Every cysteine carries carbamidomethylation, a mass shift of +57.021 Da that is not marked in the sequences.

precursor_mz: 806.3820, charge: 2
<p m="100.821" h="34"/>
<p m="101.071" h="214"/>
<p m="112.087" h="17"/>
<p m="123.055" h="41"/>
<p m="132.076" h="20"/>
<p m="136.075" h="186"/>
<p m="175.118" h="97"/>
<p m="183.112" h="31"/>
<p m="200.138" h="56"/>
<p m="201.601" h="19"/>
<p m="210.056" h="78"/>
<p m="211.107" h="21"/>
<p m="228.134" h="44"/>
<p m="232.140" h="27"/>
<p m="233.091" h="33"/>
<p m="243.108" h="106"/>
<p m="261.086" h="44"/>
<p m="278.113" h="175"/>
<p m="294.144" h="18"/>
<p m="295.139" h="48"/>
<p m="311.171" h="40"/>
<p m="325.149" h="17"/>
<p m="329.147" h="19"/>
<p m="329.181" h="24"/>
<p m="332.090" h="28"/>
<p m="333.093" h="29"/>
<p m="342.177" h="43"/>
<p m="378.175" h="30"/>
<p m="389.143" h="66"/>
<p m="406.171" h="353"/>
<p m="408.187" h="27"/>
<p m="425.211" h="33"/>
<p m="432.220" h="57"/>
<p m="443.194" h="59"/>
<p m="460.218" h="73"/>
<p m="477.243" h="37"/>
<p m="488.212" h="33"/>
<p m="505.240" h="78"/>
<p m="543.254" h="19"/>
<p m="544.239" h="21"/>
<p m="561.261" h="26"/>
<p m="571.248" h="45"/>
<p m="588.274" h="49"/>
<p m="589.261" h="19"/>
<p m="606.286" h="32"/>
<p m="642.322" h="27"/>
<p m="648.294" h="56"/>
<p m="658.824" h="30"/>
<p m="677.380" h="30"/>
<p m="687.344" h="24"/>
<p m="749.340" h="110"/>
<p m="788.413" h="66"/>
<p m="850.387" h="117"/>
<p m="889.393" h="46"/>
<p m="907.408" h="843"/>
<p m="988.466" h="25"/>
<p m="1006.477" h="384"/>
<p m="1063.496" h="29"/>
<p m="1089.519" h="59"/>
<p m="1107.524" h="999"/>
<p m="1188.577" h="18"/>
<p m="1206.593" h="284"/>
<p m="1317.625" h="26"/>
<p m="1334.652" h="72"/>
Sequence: YNQVTVGTTSEQER
Est. probability: 0.99
Elemental formula: C66H106N20O27; Precursor mass error: -2.6 ppm; Backbone bonds with an ion: 11 of 13; Measured neutral mass: 1610.749 Da
Assigned peaks: 175.118 [y1], 432.220 [y3], 561.261 [y4], 648.294 [y5], 749.340 [y6], 850.387 [y7], 907.408 [y8], 1006.477 [y9], 1107.524 [y10], 1206.593 [y11], 1334.652 [y12], 278.113 [b2], 406.171 [b3], 505.240 [b4], 606.286 [b5], 543.254 [y4-H2O], 544.239 [y4-NH3], 889.393 [y8-H2O], 988.466 [y9-H2O], 1089.519 [y10-H2O], 1188.577 [y11-H2O], 1317.625 [y12-NH3], 658.824 [y12-H2O(2+)], 261.086 [b2-NH3], 389.143 [b3-NH3], 488.212 [b4-NH3], 588.274 [b5-H2O], 589.261 [b5-NH3], 687.344 [b6-H2O], 378.175 [a3], 477.243 [a4], 200.138 [internal QV-CO], 228.134 [internal QV], 243.108 [internal NQ], 311.171 [internal QVT-H2O], 329.181 [internal QVT], 342.177 [internal NQV], 101.071 [Imm-Q], 112.087 [Imm-R-NH3], 136.075 [Imm-Y]

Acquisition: Derived from Actinia fragacea. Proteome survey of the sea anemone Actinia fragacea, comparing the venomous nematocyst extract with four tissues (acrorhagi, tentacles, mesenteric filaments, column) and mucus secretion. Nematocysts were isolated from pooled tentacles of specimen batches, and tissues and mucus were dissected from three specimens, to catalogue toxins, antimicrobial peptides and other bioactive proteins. The sample: extract: SDT buffer protein extract, trypsin digest. Digest: trypsin. Tandem mass spectra were obtained on Q Exactive HF by means of HCD fragmentation.